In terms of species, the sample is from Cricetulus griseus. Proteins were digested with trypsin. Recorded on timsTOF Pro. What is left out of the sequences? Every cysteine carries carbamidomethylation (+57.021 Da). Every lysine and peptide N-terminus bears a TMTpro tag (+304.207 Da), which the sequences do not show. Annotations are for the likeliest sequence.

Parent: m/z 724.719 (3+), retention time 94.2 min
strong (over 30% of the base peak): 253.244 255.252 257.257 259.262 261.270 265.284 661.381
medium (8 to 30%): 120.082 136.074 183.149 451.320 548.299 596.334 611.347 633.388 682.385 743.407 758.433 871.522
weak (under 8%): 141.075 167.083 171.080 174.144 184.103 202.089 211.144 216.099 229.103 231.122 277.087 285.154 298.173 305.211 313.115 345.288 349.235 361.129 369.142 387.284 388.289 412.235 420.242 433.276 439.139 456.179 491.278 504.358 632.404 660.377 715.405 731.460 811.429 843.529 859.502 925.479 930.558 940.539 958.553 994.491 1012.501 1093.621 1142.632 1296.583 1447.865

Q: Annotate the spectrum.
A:
m/z 451.320: y1
m/z 611.347: y2
m/z 682.385: y3
m/z 811.429: y4
m/z 925.479: y5
m/z 1012.501: y6
m/z 420.242: b1
m/z 491.278: b2
m/z 548.299: b3
m/z 661.381: b4
m/z 758.433: b5
m/z 871.522: b6
m/z 958.553: b7
m/z 994.491: y6-H2O
m/z 940.539: b7-H2O
m/z 1142.632: b9-H2O
m/z 633.388: a4
m/z 843.529: a6
m/z 930.558: a7
m/z 298.173: int. PLS

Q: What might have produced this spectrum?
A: DAGLPLSTTSNEACK (very high)

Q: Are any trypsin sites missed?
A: No missed cleavages.

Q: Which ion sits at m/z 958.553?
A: Identity of m/z 958.553: b7 - the first 7 residues (DAGLPLS), charge 1+.

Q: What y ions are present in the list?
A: y1, y2, y3, y4, y5 and y6.

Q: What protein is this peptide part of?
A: Tetratricopeptide repeat protein 38 (Ttc38, G3IF71), residues 11 to 25.